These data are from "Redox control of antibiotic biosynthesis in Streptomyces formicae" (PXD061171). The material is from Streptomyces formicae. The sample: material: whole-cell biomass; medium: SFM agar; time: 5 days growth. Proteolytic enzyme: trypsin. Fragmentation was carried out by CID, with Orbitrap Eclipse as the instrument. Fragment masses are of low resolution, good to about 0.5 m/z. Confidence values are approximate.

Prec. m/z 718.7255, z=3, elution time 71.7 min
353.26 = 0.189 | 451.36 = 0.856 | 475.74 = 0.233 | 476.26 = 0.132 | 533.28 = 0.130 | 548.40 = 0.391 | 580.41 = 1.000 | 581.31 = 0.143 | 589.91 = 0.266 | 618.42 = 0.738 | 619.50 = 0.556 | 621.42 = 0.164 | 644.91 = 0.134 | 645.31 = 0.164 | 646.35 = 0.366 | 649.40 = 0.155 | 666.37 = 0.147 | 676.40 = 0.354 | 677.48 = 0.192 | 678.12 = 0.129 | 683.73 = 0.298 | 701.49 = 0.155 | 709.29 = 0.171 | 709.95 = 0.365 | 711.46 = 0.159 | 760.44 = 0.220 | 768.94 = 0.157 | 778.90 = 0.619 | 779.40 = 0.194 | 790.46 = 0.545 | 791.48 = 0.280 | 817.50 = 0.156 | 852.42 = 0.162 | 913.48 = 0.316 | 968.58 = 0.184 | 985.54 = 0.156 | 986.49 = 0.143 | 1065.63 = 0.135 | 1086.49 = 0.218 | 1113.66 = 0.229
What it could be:
* (tmtpro)-AIEPPTSIQDSMEK(tmtpro) - strong, 90%
Elemental formula: C81[13C]14H158N18[15N]4O31S | Calculated mass: 2153.1535 Da | Matched intensity: 44% | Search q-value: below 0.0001 | Measured neutral mass: 2153.155 Da
Assignments:
353.26 = 0.189 ? | 451.36 = 0.856 y1 | 475.74 = 0.233 ? | 476.26 = 0.132 ? | 533.28 = 0.130 ? | 548.40 = 0.391 b8-18^2+ | 580.41 = 1.000 y2 | 581.31 = 0.143 y2 isotope | 589.91 = 0.266 ? | 618.42 = 0.738 b3 | 619.50 = 0.556 ? | 621.42 = 0.164 y8^2+ or b9^2+ | 644.91 = 0.134 ? | 645.31 = 0.164 ? | 646.35 = 0.366 ? | 649.40 = 0.155 ? | 666.37 = 0.147 ? | 676.40 = 0.354 ? | 677.48 = 0.192 ? | 678.12 = 0.129 ? | 683.73 = 0.298 ? | 701.49 = 0.155 ? | 709.29 = 0.171 ? | 709.95 = 0.365 ? | 711.46 = 0.159 y3 | 760.44 = 0.220 ? | 768.94 = 0.157 y11^2+ | 778.90 = 0.619 b12-18^2+ | 779.40 = 0.194 ? | 790.46 = 0.545 ? | 791.48 = 0.280 ? | 817.50 = 0.156 ? | 852.42 = 0.162 b13^2+ | 913.48 = 0.316 y5 | 968.58 = 0.184 ? | 985.54 = 0.156 ? | 986.49 = 0.143 ? | 1065.63 = 0.135 ? | 1086.49 = 0.218 ? | 1113.66 = 0.229 b8